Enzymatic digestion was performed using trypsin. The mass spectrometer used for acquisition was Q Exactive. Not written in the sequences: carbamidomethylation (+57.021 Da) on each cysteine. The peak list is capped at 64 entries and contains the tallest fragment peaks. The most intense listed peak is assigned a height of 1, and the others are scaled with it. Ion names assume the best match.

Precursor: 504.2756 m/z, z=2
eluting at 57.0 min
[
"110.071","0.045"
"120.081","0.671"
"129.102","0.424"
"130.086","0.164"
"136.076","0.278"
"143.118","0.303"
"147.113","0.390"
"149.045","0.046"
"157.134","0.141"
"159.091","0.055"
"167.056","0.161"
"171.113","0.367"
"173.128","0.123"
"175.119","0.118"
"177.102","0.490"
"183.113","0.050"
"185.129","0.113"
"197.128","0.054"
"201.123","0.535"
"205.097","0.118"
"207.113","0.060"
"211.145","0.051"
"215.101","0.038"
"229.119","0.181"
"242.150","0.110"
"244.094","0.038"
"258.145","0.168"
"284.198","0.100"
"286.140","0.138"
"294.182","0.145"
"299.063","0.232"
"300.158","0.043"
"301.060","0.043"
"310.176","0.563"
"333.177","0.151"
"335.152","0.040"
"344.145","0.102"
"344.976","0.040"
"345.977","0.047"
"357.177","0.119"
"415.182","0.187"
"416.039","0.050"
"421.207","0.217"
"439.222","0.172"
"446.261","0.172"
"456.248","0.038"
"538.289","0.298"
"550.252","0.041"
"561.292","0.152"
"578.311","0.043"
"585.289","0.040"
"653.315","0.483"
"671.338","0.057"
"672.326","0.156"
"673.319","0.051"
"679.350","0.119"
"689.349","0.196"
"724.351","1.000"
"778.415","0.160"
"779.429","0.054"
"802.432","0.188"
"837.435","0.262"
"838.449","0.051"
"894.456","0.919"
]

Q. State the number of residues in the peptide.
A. A total of 9 residues.

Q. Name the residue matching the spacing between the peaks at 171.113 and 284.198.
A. The observed gap, 113.085, agrees with the residue mass of leucine or isoleucine (L/I), 113.084.

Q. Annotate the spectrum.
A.
724.351  y6
894.456  y8
310.176  y2
201.123  internal VE-CO
653.315  y5
129.102  y1-H2O
147.113  y1
171.113  b2
143.118  a2
538.289  y4
136.076  immonium Y
837.435  y7
421.207  y3-H2O
415.182  internal ADVE
229.119  internal VE
439.222  y3
130.086  y1-NH3
157.134  internal IA-CO
286.140  internal ADV
357.177  internal GIAD
185.129  internal IA
242.150  internal GIA
344.145  internal DVE
284.198  b3
300.158  internal IAD
215.101  internal DV

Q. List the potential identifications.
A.
* LGIADVEYK (0.99)
Looks chimeric with: GFIQDIGEK/2 at m/z 503.76, with b2 205.097, y3 333.177, y4 446.261, y5 561.292, y6 689.349, y7 802.432